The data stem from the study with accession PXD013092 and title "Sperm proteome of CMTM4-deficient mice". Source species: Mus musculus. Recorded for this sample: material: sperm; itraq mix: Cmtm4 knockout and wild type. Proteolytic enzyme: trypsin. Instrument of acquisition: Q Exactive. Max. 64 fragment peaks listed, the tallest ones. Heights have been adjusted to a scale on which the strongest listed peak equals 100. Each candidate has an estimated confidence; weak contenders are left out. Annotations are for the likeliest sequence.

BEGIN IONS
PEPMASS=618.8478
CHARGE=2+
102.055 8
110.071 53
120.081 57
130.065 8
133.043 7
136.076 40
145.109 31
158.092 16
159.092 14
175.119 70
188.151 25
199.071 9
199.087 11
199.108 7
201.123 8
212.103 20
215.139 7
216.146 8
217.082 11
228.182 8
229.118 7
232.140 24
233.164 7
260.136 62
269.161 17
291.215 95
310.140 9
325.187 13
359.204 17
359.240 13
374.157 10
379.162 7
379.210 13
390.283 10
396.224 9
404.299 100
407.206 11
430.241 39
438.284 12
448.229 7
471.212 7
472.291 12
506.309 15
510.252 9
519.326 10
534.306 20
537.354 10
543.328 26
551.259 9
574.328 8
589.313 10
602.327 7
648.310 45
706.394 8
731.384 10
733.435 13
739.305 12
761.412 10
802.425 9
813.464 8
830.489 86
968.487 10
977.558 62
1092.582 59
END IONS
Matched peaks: {"Imm-F": 120.08, "tag ion": 145.11, "y1-NH3": 158.09, "y1": 175.12, "a1": 232.14, "b1": 260.14, "int. PNL": 325.19, "a2": 379.21, "int. PNLA": 396.22, "b2": 407.21, "y4": 506.31, "b5": 731.38, "y6": 733.44, "b6": 802.43, "y7-NH3": 813.46, "y7": 830.49, "y8": 977.56}
Top hit: (itraq4)-DFPNLAFIR
Confidence in the match: 99%
Other possibilities: nothing close
PTMs: an iTRAQ 4-plex tag on the N-terminus
Explained intensity: 37%
Backbone bonds with an ion: 6 of 8
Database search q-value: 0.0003
Protein: Prolargin (Prelp, Q9JK53)
Protein positions: 260-268
Observed mass: 1235.681 Da
Order taken from the database: N4-L5, F7-I8